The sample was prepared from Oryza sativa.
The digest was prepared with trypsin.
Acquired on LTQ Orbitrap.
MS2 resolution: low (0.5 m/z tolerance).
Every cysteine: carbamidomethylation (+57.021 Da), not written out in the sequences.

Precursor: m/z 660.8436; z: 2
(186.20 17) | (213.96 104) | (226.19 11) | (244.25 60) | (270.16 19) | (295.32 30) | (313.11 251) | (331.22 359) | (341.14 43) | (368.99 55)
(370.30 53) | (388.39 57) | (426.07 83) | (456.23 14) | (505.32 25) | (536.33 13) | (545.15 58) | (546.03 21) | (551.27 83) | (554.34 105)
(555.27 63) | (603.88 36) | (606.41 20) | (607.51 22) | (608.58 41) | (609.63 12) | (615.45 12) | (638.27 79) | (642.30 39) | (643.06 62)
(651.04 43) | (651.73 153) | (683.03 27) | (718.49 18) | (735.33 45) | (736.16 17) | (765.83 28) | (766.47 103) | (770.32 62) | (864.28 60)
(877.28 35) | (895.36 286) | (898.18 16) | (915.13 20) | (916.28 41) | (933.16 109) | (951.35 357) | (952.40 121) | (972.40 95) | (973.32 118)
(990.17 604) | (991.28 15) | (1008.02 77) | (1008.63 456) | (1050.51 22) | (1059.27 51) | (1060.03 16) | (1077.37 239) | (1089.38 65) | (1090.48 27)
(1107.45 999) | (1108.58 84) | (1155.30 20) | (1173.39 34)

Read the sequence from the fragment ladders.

Precursor neutral mass is 1319.673 Da (m/z 660.8436, charge state 2+).

Series: y; read from: C-terminus; start: water plus a proton (19.018):
y2 244.25: +225.23 = a gap that may be K/Q + P (this step gives no order)
y3 331.22: +86.97 = S
y4 388.39: +57.17 = G
y5 551.27: +162.88 = Y
y6 638.27: +87.00 = S
y7 766.47: +128.20 = K/Q
y8 895.36: +128.89 = E
y9 1008.63: +113.27 = L/I
y10 1107.45: +98.82 = V
Delta (MH+ - last y): 213.23 = a gap that may be G + R, or N + V (this step gives no order)

b series, N-terminal end first, starting from the mass of a proton (1.007):
b2 213.96: +212.95 = a gap that may be G + R, or N + V (this step gives no order)
b3 313.11: +99.15 = V
b4 426.07: +112.96 = L/I
b(n) 770.32: +344.25 = a stretch of undetermined residues
b(n) 933.16: +162.84 = Y
b(n) 990.17: +57.01 = G
b(n) 1077.37: +87.20 = S
Subtracting water and the last b ion from MH+: 225.30 = a gap that may be K/Q + P (this step gives no order)

The steps fix [gap 212.95]VLE(K/Q)SYGS[gap 225.23], where a mass stands for residues that they leave open. L stands for leucine or isoleucine, which have the same mass.

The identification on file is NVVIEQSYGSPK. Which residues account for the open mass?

The gap of 212.95 is NV, calculated 213.111.
The gap of 225.23 is PK, calculated 225.148.
Calculated mass 1319.672 Da; observed 1319.673 Da.

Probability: 0.99
Matched peaks:
* 244.25 = y2
* 331.22 = y3
* 388.39 = y4
* 551.27 = y5
* 638.27 = y6
* 766.47 = y7
* 895.36 = y8
* 1008.63 = y9
* 1107.45 = y10
* 554.34 = y10^2
* 603.88 = y11^2
* 213.96 = b2
* 313.11 = b3
* 426.07 = b4
* 770.32 = b7
* 933.16 = b8
* 990.17 = b9
* 1077.37 = b10
* 877.28 = y8-H2O
* 1089.38 = y10-H2O
* 916.28 = b8-NH3
* 972.40 = b9-H2O
* 973.32 = b9-NH3
* 651.73 = prec-H2O^2
* 991.28 = b9 M+1
* 1108.58 = y10 M+1